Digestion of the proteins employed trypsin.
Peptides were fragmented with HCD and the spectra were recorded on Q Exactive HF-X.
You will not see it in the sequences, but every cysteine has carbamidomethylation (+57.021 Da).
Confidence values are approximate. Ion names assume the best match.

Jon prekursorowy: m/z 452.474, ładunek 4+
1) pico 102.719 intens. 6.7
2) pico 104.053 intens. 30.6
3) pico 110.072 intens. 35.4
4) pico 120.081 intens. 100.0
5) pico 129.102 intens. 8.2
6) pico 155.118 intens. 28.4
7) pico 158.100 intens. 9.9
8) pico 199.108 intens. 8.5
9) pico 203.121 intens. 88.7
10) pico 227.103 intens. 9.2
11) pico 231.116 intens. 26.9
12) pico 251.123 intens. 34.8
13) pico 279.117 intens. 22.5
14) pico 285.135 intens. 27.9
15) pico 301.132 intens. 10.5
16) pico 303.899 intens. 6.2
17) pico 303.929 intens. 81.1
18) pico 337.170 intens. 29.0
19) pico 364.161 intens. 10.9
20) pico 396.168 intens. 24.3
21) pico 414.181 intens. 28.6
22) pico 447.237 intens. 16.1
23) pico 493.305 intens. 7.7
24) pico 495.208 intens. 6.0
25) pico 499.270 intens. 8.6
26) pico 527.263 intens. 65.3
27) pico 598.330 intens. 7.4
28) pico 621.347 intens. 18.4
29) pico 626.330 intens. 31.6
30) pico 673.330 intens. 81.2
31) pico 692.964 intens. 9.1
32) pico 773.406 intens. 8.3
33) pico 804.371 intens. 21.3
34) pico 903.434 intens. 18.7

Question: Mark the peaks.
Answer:
m/z 447.237: y_3
m/z 673.330: y_5
m/z 337.170: y_5++
m/z 804.371: y_6
m/z 903.434: y_7
m/z 285.135: b_2
m/z 414.181: b_3
m/z 527.263: b_4
m/z 626.330: b_5
m/z 773.406: b_6
m/z 129.102: y_1-H2O
m/z 396.168: b_3-H2O
m/z 499.270: a_4
m/z 199.108: int(PE-CO)
m/z 203.121: int(MV-CO)
m/z 227.103: int(PE)
m/z 231.116: int(MV)
m/z 251.123: int(FM-CO)
m/z 279.117: int(FM)
m/z 301.132: int(HY)
m/z 364.161: int(PEH)
m/z 104.053: imm. M
m/z 110.072: imm. H
m/z 120.081: imm. F

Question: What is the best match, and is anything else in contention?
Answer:
1) HFELVFMVMPEHYK - 0.99

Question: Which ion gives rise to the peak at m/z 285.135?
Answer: mz=285.135; ion=b_2; description=the first 2 residues (HF), charge 1+

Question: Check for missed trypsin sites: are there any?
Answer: There are none.